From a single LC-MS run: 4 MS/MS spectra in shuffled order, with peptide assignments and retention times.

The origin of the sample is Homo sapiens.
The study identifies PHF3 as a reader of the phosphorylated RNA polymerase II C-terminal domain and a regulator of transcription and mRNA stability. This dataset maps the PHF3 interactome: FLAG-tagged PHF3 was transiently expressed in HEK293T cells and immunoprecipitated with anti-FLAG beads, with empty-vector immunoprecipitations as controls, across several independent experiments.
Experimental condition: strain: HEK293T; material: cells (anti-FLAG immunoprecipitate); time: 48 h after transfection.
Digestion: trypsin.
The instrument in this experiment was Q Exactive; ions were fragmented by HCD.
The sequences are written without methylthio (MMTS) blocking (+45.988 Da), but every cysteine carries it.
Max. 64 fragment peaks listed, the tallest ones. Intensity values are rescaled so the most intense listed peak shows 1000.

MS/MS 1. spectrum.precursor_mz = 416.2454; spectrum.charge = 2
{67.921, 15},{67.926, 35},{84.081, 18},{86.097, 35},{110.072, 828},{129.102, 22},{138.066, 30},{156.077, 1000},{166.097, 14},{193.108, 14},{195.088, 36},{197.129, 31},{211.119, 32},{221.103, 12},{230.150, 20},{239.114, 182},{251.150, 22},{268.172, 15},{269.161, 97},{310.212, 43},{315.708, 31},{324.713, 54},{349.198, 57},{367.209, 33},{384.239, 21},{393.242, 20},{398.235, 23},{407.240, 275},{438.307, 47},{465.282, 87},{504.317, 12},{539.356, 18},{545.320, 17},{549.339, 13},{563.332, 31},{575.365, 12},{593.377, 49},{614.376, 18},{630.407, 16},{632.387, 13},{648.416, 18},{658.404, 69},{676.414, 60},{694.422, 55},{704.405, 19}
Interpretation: HTKPVIH, 98%
Fragment matches:
{67.921, 15} (?),{67.926, 35} (?),{84.081, 18} (imm K-NH3),{86.097, 35} (imm L/I),{110.072, 828} (imm H),{129.102, 22} (?),{138.066, 30} (y1-H2O),{156.077, 1000} (y1),{166.097, 14} (?),{193.108, 14} (?),{195.088, 36} (?),{197.129, 31} (int(PV)),{211.119, 32} (a2),{221.103, 12} (b2-H2O),{230.150, 20} (int(TK)),{239.114, 182} (b2),{251.150, 22} (y2-H2O),{268.172, 15} (?),{269.161, 97} (y2),{310.212, 43} (int(PVI)),{315.708, 31} (?),{324.713, 54} (?),{349.198, 57} (b3-H2O),{367.209, 33} (b3),{384.239, 21} (?),{393.242, 20} (?),{398.235, 23} (?),{407.240, 275} (precursor-H2O^2+),{438.307, 47} (int(KPVI)),{465.282, 87} (y4),{504.317, 12} (?),{539.356, 18} (?),{545.320, 17} (b5-H2O),{549.339, 13} (?),{563.332, 31} (b5),{575.365, 12} (?),{593.377, 49} (y5),{614.376, 18} (?),{630.407, 16} (?),{632.387, 13} (?),{648.416, 18} (a6),{658.404, 69} (b6-H2O),{676.414, 60} (b6),{694.422, 55} (y6),{704.405, 19} (?)
Elution time: 10.6 minutes

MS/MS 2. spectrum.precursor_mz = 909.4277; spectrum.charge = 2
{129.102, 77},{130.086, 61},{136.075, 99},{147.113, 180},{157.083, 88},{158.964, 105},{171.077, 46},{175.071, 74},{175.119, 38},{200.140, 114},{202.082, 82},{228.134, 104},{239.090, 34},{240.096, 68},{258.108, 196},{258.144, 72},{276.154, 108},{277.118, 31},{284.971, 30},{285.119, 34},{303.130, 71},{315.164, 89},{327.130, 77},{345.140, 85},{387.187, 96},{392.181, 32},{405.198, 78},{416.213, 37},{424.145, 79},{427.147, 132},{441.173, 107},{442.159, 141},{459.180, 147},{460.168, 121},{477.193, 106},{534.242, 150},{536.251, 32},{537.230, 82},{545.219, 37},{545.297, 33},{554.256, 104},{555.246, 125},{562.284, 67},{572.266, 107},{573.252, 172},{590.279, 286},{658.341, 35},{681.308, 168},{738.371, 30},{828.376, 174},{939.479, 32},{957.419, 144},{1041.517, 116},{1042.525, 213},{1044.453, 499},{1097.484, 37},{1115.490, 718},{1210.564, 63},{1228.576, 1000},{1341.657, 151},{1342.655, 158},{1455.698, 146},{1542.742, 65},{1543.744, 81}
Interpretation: SSTSNILASEFFEEEK, 99%
Fragment matches:
{129.102, 77} (y1-H2O),{130.086, 61} (y1-NH3),{136.075, 99} (?),{147.113, 180} (y1),{157.083, 88} (?),{158.964, 105} (?),{171.077, 46} (?),{175.071, 74} (b2),{175.119, 38} (?),{200.140, 114} (int(NI-CO)),{202.082, 82} (int(SN)),{228.134, 104} (int(NI)),{239.090, 34} (?),{240.096, 68} (?),{258.108, 196} (b3-H2O),{258.144, 72} (y2-H2O),{276.154, 108} (y2),{277.118, 31} (int(EF)),{284.971, 30} (?),{285.119, 34} (int(TSN-H2O)),{303.130, 71} (int(TSN)),{315.164, 89} (int(SNI)),{327.130, 77} (?),{345.140, 85} (b4-H2O),{387.187, 96} (y3-H2O),{392.181, 32} (?),{405.198, 78} (y3),{416.213, 37} (int(TSNI)),{424.145, 79} (?),{427.147, 132} (?),{441.173, 107} (?),{442.159, 141} (?),{459.180, 147} (b5-H2O),{460.168, 121} (b5-NH3),{477.193, 106} (b5),{534.242, 150} (y4),{536.251, 32} (?),{537.230, 82} (?),{545.219, 37} (?),{545.297, 33} (?),{554.256, 104} (?),{555.246, 125} (?),{562.284, 67} (a6),{572.266, 107} (b6-H2O),{573.252, 172} (b6-NH3),{590.279, 286} (b6),{658.341, 35} (?),{681.308, 168} (y5),{738.371, 30} (?),{828.376, 174} (y6),{939.479, 32} (?),{957.419, 144} (y7),{1041.517, 116} (?),{1042.525, 213} (?),{1044.453, 499} (y8),{1097.484, 37} (y9-H2O),{1115.490, 718} (y9),{1210.564, 63} (y10-H2O),{1228.576, 1000} (y10),{1341.657, 151} (y11),{1342.655, 158} (y11 isotope),{1455.698, 146} (y12),{1542.742, 65} (y13),{1543.744, 81} (y13 isotope)
Elution time: 139.8 minutes

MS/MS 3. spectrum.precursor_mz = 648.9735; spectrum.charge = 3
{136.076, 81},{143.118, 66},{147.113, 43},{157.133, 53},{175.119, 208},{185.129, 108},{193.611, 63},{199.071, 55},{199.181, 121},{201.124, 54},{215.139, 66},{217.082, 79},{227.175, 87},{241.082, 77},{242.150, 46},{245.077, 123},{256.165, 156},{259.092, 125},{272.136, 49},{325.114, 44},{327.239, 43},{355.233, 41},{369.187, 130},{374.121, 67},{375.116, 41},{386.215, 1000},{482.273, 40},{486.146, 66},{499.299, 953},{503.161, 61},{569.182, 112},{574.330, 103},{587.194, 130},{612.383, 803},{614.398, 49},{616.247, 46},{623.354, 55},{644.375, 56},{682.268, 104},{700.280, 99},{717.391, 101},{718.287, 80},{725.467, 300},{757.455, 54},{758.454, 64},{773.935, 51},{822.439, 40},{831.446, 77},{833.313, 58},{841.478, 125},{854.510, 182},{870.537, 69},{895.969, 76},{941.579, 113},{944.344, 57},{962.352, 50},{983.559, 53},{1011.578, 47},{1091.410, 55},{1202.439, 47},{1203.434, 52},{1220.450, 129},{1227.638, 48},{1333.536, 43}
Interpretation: ESGN(+0.98)DTIDEEELILPNR, 95%
Fragment matches:
{136.076, 81} (?),{143.118, 66} (?),{147.113, 43} (?),{157.133, 53} (?),{175.119, 208} (y1),{185.129, 108} (?),{193.611, 63} (y3^2+),{199.071, 55} (b2-H2O),{199.181, 121} (int(LI-CO)),{201.124, 54} (?),{215.139, 66} (int(TI)),{217.082, 79} (b2),{227.175, 87} (int(LI)),{241.082, 77} (int(EE-H2O)),{242.150, 46} (?),{245.077, 123} (int(DE)),{256.165, 156} (?),{259.092, 125} (int(EE)),{272.136, 49} (y2-NH3),{325.114, 44} (?),{327.239, 43} (?),{355.233, 41} (?),{369.187, 130} (y3-NH3),{374.121, 67} (int(DEE)),{375.116, 41} (int(SGN(+0.98)D)),{386.215, 1000} (y3),{482.273, 40} (y4-NH3),{486.146, 66} (b5-H2O),{499.299, 953} (y4),{503.161, 61} (int(DEEE)),{569.182, 112} (?),{574.330, 103} (?),{587.194, 130} (b6-H2O),{612.383, 803} (y5),{614.398, 49} (?),{616.247, 46} (?),{623.354, 55} (?),{644.375, 56} (?),{682.268, 104} (?),{700.280, 99} (b7-H2O),{717.391, 101} (?),{718.287, 80} (b7),{725.467, 300} (y6),{757.455, 54} (?),{758.454, 64} (?),{773.935, 51} (?),{822.439, 40} (?),{831.446, 77} (?),{833.313, 58} (b8),{841.478, 125} (?),{854.510, 182} (y7),{870.537, 69} (?),{895.969, 76} (?),{941.579, 113} (?),{944.344, 57} (b9-H2O),{962.352, 50} (b9),{983.559, 53} (y8),{1011.578, 47} (?),{1091.410, 55} (b10),{1202.439, 47} (b11-H2O),{1203.434, 52} (b11-NH3),{1220.450, 129} (b11),{1227.638, 48} (y10),{1333.536, 43} (b12)
Elution time: 136.7 minutes

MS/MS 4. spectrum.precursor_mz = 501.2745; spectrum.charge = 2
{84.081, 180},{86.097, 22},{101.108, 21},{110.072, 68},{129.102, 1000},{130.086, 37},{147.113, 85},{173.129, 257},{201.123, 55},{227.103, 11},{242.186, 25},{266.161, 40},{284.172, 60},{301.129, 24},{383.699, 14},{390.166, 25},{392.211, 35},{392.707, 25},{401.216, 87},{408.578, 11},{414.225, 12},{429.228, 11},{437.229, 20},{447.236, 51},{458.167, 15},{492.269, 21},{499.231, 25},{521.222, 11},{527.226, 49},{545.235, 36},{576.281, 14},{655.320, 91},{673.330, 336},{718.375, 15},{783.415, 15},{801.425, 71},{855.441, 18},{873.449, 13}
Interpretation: SLKPEYHK, 99%
Fragment matches:
{84.081, 180} (imm K-NH3),{86.097, 22} (imm L/I),{101.108, 21} (imm K),{110.072, 68} (imm H),{129.102, 1000} (y1-H2O),{130.086, 37} (y1-NH3),{147.113, 85} (y1),{173.129, 257} (a2),{201.123, 55} (b2),{227.103, 11} (int(PE)),{242.186, 25} (int(LK)),{266.161, 40} (y2-H2O),{284.172, 60} (y2),{301.129, 24} (int(YH)),{383.699, 14} (?),{390.166, 25} (int(PEY)),{392.211, 35} (y6-H2O^2+),{392.707, 25} (y6-NH3^2+),{401.216, 87} (y6^2+),{408.578, 11} (?),{414.225, 12} (?),{429.228, 11} (?),{437.229, 20} (?),{447.236, 51} (y3),{458.167, 15} (?),{492.269, 21} (precursor-H2O^2+),{499.231, 25} (?),{521.222, 11} (?),{527.226, 49} (int(PEYH)),{545.235, 36} (?),{576.281, 14} (y4),{655.320, 91} (y5-H2O),{673.330, 336} (y5),{718.375, 15} (b6),{783.415, 15} (y6-H2O),{801.425, 71} (y6),{855.441, 18} (b7),{873.449, 13} (?)
Elution time: 18.1 minutes